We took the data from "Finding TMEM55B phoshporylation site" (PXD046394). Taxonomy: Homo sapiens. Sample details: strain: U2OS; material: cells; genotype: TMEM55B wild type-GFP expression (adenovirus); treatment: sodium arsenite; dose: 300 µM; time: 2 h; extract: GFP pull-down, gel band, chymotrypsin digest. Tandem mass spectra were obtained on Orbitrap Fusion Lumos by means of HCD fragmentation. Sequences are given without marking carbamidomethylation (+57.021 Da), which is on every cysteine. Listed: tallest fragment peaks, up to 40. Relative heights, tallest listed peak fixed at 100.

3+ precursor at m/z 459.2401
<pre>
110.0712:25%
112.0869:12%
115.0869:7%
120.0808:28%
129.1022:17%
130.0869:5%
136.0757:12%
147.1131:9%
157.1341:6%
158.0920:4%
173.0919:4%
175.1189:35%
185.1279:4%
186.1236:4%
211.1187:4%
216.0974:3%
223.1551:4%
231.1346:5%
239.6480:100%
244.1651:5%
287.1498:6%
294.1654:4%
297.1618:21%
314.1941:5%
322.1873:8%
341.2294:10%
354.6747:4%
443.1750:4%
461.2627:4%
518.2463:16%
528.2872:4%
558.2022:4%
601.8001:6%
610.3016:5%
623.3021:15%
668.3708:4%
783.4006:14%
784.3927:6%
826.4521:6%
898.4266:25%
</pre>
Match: LARPTEDDFRR (confidence 99%)
Modified residues: none
Chemical formula: C58H94N20O19
Theoretical neutral mass: 1374.7004 Da
Error: -1.4 ppm
Bond coverage: 6 of 10
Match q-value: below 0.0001
Source protein: Ankyrin repeat and IBR domain-containing protein 1 (ANKIB1, Q9P2G1)
Order not fixed by the main ion series: L1-A2, P4-E6, F9-R10
Assigned peaks:
mz,ion
112.09,imm R-NH3
120.08,imm F
157.13,a2
158.09,y1-NH3
175.12,y1
185.13,b2
231.13,y3-NH3(2+)
239.65,y3(2+)
297.16,y4(2+)
314.19,y2-NH3
341.23,b3
354.67,y5(2+)
443.18,int. PTED
461.26,y3-NH3
518.25,y8(2+)
558.20,int. PTEDD
623.30,y10-NH3(2+)
668.37,b6
783.40,b7
898.43,b8